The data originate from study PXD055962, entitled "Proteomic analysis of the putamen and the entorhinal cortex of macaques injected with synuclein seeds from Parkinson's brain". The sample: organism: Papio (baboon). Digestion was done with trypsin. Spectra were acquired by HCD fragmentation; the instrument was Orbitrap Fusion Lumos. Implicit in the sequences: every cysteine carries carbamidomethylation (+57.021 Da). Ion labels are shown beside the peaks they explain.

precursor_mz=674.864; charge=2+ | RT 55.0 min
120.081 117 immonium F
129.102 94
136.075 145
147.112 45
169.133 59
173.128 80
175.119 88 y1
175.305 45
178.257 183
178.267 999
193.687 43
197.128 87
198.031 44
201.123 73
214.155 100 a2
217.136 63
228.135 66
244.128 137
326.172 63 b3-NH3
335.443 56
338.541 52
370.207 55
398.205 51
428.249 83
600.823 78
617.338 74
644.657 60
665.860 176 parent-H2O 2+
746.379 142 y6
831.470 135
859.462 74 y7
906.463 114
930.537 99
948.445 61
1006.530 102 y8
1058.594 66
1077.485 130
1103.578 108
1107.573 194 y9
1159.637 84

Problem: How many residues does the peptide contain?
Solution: Residue count: 11.

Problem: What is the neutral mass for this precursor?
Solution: Taking the proton mass 1.00728 off the m/z and then multiplying by 2 gives 1347.713 Da.

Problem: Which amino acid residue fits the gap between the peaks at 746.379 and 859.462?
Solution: For a gap of 113.083, the match is leucine or isoleucine (L/I), with residue mass 113.084.

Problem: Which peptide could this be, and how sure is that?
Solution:
1. QITFLNTQIDR (secure)
Apparently also in the isolation window: AGVAAPATQVTQVTLQSVQR (3+, m/z 675.71): 228.135 is b3, 370.207 is b5, 617.338 is y5, 831.470 is y7, 930.537 is y8, 1058.594 is y9, 1159.637 is y10